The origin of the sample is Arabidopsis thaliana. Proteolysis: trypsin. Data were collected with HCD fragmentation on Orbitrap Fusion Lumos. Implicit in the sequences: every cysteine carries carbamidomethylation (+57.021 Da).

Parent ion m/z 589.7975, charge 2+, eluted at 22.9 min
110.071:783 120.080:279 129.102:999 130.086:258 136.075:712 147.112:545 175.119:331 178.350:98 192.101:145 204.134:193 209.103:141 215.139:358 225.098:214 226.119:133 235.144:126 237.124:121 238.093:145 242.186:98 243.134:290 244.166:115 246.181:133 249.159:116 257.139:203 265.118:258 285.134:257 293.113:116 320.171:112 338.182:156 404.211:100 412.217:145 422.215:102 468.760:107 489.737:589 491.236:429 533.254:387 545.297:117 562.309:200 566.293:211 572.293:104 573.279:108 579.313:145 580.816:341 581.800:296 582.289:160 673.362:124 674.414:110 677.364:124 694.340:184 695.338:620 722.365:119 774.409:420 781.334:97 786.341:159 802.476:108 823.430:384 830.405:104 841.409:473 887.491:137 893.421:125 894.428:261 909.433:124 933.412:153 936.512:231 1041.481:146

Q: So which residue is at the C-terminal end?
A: Lysine, symbol K.

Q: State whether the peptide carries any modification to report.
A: No.

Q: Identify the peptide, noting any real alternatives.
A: ISHFDGEFVK
Probability: 99%
Lower-ranked matches: -

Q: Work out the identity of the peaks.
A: [(147.11, "y1"), (246.18, "y2"), (579.31, "y5"), (694.34, "y6"), (841.41, "y7"), (489.74, "y8++"), (533.25, "y9++"), (338.18, "b3"), (786.34, "b7"), (933.41, "b8"), (129.10, "y1-H2O"), (130.09, "y1-NH3"), (320.17, "b3-H2O"), (110.07, "immonium H"), (120.08, "immonium F")]
Likely co-fragmented peptide: ELLKEYVER (2+), giving y1 175.12, b2 243.13, y4 566.29, y5 695.34, y6 823.43, y7 936.51